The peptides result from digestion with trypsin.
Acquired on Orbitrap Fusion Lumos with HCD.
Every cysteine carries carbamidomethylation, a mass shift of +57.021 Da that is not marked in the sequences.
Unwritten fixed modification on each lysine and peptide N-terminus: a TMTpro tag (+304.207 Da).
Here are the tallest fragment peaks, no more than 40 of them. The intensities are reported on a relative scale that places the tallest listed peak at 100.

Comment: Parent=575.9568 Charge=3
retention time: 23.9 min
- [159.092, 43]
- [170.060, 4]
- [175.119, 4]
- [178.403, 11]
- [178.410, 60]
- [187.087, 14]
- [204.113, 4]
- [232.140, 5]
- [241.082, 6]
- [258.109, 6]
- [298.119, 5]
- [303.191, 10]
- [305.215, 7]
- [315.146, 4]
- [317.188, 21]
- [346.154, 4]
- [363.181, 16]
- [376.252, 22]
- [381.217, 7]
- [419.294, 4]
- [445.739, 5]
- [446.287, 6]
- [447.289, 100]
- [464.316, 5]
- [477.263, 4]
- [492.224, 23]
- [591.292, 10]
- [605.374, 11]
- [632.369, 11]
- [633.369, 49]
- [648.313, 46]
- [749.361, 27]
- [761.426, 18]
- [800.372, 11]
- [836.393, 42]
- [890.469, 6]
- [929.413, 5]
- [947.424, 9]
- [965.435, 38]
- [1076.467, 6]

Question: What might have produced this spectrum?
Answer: AAWQESTGVEMGR (99%)

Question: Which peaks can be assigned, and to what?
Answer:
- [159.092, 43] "imm W"
- [170.060, 4] "?"
- [175.119, 4] "y1"
- [178.403, 11] "?"
- [178.410, 60] "?"
- [187.087, 14] "?"
- [204.113, 4] "?"
- [232.140, 5] "y2"
- [241.082, 6] "?"
- [258.109, 6] "int. QE"
- [298.119, 5] "?"
- [303.191, 10] "?"
- [305.215, 7] "tag ion"
- [315.146, 4] "int. WQ"
- [317.188, 21] "?"
- [346.154, 4] "y3-NH3"
- [363.181, 16] "y3"
- [376.252, 22] "b1"
- [381.217, 7] "?"
- [419.294, 4] "a2"
- [445.739, 5] "?"
- [446.287, 6] "?"
- [447.289, 100] "b2"
- [464.316, 5] "?"
- [477.263, 4] "?"
- [492.224, 23] "y4"
- [591.292, 10] "y5"
- [605.374, 11] "a3"
- [632.369, 11] "?"
- [633.369, 49] "b3"
- [648.313, 46] "y6"
- [749.361, 27] "y7"
- [761.426, 18] "b4"
- [800.372, 11] "?"
- [836.393, 42] "y8"
- [890.469, 6] "b5"
- [929.413, 5] "?"
- [947.424, 9] "y9-H2O"
- [965.435, 38] "y9"
- [1076.467, 6] "y10-NH3"

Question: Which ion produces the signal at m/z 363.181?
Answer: m/z 363.181 = y3; the last 3 residues (MGR), charge 1+.

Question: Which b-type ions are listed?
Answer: b1, b2, b3, b4 and b5.